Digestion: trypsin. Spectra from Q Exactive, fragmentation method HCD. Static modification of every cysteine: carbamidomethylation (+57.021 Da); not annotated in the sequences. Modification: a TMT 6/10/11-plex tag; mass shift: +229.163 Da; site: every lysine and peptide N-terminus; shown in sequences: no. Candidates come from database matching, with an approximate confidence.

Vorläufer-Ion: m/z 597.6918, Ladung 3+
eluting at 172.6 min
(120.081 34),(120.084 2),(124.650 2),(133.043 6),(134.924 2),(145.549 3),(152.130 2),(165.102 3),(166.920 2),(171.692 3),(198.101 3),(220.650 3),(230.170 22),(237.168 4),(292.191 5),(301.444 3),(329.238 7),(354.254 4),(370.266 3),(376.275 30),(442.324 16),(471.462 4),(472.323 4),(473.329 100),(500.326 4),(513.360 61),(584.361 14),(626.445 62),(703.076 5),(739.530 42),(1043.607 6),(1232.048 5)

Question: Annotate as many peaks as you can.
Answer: y(1) 376.28 | y(2) 473.33 | y(2)²⁺ 237.17 | b(1) 329.24 | b(2) 442.32 | b(3) 513.36 | b(4) 626.45 | b(5) 739.53 | b(8) 1043.61 | y(3)-NH3 584.36 | immonium F 120.08 | immonium C(cam) 133.04 | cleaved tag 230.17

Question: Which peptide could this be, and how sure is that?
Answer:
* VLALLCSGFQPK (99%)

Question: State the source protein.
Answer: T-cell surface glycoprotein CD5 (CD5, P06127), residues 262 to 273.

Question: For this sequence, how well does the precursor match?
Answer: Error +0.3 ppm vs. calculated m/z 597.6916.

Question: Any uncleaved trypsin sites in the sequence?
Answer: Zero missed sites.

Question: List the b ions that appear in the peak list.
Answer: b1, b2, b3, b4, b5 and b8.